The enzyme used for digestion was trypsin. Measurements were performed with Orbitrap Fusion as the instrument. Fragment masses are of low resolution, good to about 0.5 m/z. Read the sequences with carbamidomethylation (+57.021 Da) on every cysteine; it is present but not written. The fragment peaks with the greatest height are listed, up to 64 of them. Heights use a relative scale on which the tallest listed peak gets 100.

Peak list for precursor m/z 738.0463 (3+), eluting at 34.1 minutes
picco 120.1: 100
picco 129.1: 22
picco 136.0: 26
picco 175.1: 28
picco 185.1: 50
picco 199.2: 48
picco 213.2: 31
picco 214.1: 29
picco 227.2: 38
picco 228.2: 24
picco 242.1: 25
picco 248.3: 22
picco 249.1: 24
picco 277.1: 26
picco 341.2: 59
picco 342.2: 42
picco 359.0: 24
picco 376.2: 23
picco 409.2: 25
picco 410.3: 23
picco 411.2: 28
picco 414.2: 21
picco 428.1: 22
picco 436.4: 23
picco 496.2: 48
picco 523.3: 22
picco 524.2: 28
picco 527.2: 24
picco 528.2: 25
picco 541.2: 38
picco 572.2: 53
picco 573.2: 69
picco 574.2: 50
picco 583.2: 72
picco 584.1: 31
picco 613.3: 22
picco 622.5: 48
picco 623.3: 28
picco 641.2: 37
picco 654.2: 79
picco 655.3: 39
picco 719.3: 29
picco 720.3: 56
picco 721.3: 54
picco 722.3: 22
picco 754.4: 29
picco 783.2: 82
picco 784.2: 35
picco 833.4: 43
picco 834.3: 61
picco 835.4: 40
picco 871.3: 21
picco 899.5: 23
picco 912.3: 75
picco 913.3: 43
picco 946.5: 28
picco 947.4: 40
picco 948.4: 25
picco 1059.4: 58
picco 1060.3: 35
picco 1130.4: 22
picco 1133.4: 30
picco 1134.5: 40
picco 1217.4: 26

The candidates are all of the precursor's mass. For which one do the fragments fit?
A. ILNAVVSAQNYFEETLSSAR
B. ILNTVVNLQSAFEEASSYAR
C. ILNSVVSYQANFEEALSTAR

Option B: ILNTVVNLQSAFEEASSYAR.

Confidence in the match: very strong
Explained peaks:
120.1 → immonium F
136.0 → immonium Y
175.1 → y1
199.2 → a2
227.2 → b2
341.2 → b3
409.2 → y3
414.2 → a4
496.2 → y4
523.3 → b5-H2O
524.2 → b5-NH3
541.2 → b5
583.2 → y5
584.1 → y5 isotope
654.2 → y6
655.3 → y6 isotope
754.4 → b7
783.2 → y7
784.2 → y7 isotope
912.3 → y8
913.3 → y8 isotope
1059.4 → y9
1060.3 → y9 isotope
1130.4 → y10
1217.4 → y11